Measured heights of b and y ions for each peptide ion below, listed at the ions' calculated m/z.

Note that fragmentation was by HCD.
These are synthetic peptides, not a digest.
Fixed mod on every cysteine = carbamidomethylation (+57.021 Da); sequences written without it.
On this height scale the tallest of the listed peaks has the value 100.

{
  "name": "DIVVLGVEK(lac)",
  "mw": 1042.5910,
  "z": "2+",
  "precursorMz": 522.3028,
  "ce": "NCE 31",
  "peak_mz": [229.118, 328.187, 348.177, 358.713, 408.247, 427.255, 447.245, 504.266, 540.339, 597.361, 617.350, 696.429, 716.419, 815.487, 825.472],
  "y": [86, 42, 48, 2, 10, 22, 7, 100, 2, 1, 59, 1, 63, 88, 1],
  "ann": ["b2", "b3", "y2", "y6^2", "y7^2", "b4", "y3", "y4", "b5", "b6", "y5", "b7", "y6", "y7", "b8"]
}

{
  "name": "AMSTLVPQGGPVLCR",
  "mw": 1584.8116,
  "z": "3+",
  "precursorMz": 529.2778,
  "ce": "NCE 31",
  "peak_mz": [175.119, 203.085, 224.620, 290.117, 322.681, 335.150, 351.192, 391.165, 443.732, 448.234, 492.258, 504.249, 541.792, 547.302, 603.317, 644.355, 692.374, 700.370, 701.376, 758.398, 885.450, 886.456, 942.471, 983.509, 1082.578, 1195.662, 1251.677],
  "y": [37, 17, 2, 6, 11, 5, 5, 7, 4, 14, 67, 12, 5, 13, 15, 28, 1, 19, 18, 100, 1, 19, 1, 43, 2, 1, 1],
  "ann": ["y1", "b2", "y3^2", "b3", "y5^2", "y2", "y6^2", "b4", "y8^2", "y3", "y9^2", "b5", "y10^2", "y4", "b6", "y5", "y13^2", "b7", "y6", "y7", "b9", "y8", "b10", "y9", "y10", "y11", "b13"]
}

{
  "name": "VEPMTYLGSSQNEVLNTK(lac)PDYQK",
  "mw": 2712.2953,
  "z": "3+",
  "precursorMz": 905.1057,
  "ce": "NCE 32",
  "peak_mz": [147.113, 229.118, 275.171, 425.719, 438.235, 457.212, 533.264, 553.262, 558.259, 589.806, 650.314, 721.323, 834.407, 850.430, 868.429, 891.428, 940.455, 951.478, 1032.501, 1065.521, 1138.541, 1178.605, 1194.573, 1277.674, 1307.594, 1307.621, 1406.716, 1436.636, 1520.759],
  "y": [15, 17, 13, 2, 22, 4, 4, 3, 11, 3, 100, 6, 6, 32, 1, 20, 4, 14, 5, 20, 3, 13, 1, 4, 9, 9, 5, 1, 1],
  "ann": ["y1", "b2", "y2", "y6^2", "y3", "b4", "y8^2", "y4", "b5", "y9^2", "y5", "b6", "b7", "y6", "y14^2", "b8", "y16^2", "y7", "b18^2", "y8", "b20^2", "y9", "y20^2", "y10", "b12", "y22^2", "y11", "b13", "y12"]
}